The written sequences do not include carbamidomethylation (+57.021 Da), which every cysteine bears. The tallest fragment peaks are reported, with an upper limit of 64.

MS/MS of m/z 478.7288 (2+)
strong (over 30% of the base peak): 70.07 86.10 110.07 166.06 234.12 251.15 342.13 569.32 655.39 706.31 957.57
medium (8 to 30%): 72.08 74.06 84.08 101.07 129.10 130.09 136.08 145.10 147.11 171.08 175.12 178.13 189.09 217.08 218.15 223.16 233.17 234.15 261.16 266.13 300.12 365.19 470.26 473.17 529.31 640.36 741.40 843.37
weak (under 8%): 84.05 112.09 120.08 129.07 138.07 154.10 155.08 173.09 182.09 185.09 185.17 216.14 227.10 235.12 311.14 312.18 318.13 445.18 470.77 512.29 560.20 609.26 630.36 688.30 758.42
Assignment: IHPEDMSK (high)
Calculated monoisotopic mass: 955.4433 Da; Intensity explained: 47%; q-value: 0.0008; Taxon: Streptomyces rimosus; Precursor neutral mass: 955.443 Da; Stretches of unproven order: E4-D5
Fragment ions: {"70.07": "imm. P", "84.05": "imm. E-H2O", "84.08": "imm. K-NH3", "86.10": "imm. L/I", "110.07": "imm. H", "129.10": "y1-H2O", "130.09": "y1-NH3", "147.11": "y1", "216.14": "y2-H2O", "223.16": "a2", "234.15": "y2", "251.15": "b2", "342.13": "int. PED", "365.19": "y3", "473.17": "int. PEDM", "560.20": "int. PEDMS", "609.26": "y5", "688.30": "y6-H2O", "706.31": "y6", "843.37": "y7"}

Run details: Sample from Streptomyces rimosus subsp. rimosus. Sample conditions: material: cells. The peptides result from digestion with trypsin. Mass spectrometer used: Q Exactive HF. The software merged each recognised isotope cluster into one peak at charge 1.